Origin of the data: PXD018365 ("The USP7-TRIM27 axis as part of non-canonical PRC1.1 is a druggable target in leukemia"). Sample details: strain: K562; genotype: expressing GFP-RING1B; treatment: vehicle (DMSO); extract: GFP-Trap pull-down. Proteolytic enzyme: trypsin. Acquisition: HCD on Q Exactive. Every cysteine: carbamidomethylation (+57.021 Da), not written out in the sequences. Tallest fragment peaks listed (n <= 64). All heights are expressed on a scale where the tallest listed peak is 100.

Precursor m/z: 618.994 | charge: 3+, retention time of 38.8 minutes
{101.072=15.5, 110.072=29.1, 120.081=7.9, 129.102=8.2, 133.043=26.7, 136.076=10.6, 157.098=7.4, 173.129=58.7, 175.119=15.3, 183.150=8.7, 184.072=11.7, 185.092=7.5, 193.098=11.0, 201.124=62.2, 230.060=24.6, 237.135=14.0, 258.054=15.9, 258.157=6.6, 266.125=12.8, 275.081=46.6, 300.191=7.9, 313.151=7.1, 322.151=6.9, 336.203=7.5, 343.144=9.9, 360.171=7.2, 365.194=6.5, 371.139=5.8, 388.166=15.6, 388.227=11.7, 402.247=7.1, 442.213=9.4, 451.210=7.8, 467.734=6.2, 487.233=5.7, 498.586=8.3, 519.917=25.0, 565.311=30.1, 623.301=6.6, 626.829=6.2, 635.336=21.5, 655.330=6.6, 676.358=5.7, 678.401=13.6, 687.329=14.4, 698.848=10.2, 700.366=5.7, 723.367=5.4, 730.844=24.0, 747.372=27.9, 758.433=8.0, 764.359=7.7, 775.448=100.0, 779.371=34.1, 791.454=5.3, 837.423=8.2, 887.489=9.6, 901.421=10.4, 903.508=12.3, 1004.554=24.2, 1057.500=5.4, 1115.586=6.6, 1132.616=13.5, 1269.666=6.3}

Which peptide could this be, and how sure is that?
CNIVVHQTQPLYNIR 0.99

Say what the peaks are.
775.45 -> y6, 275.08 -> b2, 565.31 -> y4, 110.07 -> immonium H, 133.04 -> a1, 1004.55 -> y8, 635.34 -> y10^2+, 258.05 -> b2-NH3, 388.17 -> b3, 101.07 -> immonium Q, 175.12 -> y1, 237.14 -> internal VH, 678.40 -> y5, 1132.62 -> y9, 266.13 -> internal HQ, 903.51 -> y7, 388.23 -> y6^2+, 136.08 -> immonium Y, 336.20 -> internal VVH, 360.17 -> a3, 402.25 -> y3, 1115.59 -> y9-NH3, 365.19 -> internal VHQ, 1269.67 -> y10, 626.83 -> y10-NH3^2+, 467.73 -> b8-H2O^2+, 371.14 -> b3-NH3, 676.36 -> y11-NH3^2+, 487.23 -> b4, 723.37 -> b6